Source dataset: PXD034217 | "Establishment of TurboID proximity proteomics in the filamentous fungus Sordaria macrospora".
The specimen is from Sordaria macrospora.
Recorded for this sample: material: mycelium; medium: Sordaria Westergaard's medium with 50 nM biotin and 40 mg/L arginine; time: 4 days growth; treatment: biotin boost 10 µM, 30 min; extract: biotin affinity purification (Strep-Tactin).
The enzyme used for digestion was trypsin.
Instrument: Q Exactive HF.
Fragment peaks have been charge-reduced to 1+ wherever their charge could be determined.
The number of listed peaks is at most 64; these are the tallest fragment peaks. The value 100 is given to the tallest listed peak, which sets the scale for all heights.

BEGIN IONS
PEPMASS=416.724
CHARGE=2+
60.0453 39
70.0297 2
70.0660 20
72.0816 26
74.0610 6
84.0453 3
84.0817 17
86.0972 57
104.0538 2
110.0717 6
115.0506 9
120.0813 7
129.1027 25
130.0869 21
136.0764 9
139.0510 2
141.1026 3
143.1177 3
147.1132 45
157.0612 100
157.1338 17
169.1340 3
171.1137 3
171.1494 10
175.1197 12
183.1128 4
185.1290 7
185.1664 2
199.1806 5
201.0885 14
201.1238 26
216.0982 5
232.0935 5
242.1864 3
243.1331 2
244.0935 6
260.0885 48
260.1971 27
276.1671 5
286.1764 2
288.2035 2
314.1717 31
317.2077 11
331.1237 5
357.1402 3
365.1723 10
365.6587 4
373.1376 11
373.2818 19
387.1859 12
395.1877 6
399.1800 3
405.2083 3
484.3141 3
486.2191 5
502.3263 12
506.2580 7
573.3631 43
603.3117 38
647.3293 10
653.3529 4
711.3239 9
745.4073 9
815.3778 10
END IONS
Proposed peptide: SD(+57.02)AELLK
Confidence in the match: fairly high, 85%
PTMs: carbamidomethylation on D2
Share of listed intensity explained: 49%
Backbone bonds with an ion: 6 of 6
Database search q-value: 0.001
From protein: Biotin carboxylase (SMACR_09567, A0A8S8ZG96)
Fragment assignments: 60.0453 a1 | 84.0453 imm E-H2O | 84.0817 imm K-NH3 | 86.0972 imm L/I | 129.1027 y1-H2O | 130.0869 y1-NH3 | 147.1132 y1 | 232.0935 a2 | 242.1864 y2-H2O | 260.0885 b2 | 260.1971 y2 | 314.1717 AEL internal | 331.1237 b3 | 373.1376 D(+57.02)AE internal | 373.2818 y3 | 484.3141 y4-H2O | 486.2191 D(+57.02)AEL internal | 502.3263 y4 | 573.3631 y5 | 745.4073 y6